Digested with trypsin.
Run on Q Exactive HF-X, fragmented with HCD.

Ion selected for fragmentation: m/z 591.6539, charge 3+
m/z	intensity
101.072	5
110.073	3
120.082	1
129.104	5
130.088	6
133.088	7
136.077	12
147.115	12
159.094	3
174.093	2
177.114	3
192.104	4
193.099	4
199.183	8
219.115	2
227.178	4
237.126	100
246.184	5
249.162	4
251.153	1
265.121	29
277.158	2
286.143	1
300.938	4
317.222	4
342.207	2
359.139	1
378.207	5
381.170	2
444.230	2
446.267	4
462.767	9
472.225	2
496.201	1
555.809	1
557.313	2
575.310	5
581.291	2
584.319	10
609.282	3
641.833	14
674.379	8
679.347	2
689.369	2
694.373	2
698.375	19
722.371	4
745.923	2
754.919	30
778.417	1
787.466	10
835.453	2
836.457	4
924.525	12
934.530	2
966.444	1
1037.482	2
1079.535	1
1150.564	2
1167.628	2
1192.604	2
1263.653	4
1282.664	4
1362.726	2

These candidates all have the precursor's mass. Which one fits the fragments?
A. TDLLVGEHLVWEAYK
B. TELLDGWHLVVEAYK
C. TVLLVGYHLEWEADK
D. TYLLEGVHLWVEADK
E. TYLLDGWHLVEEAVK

The answer is E. Count of matched b and y ions: 4 for A, 3 for B, 2 for C, 8 for D and 19 for E.

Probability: 99%
Assigned peaks:
a2: 237.126
y13^2: 754.919
b2: 265.121
y12^2: 698.375
y11^2: 641.833
immonium Y: 136.077
y1: 147.115
y8: 924.525
y7: 787.466
y10^2: 584.319
y8^2: 462.767
y6: 674.379
internal-LL-CO: 199.183
y1-NH3: 130.088
y1-H2O: 129.104
y2: 246.184
y5: 575.310
b3: 378.207
y3: 317.222
y4: 446.267
internal-YL-CO: 249.162
internal-LL: 227.178
y14^2: 836.457
y11: 1282.664
immonium H: 110.073
immonium W: 159.094
internal-YL: 277.158
y10: 1167.628
internal-LDGW: 472.225
y12-H2O^2: 689.369
internal-LLD: 342.207
internal-GWH: 381.170
y9^2: 555.809
internal-DGW: 359.139
internal-LDG: 286.143
internal-DGWH: 496.201
internal-HL: 251.153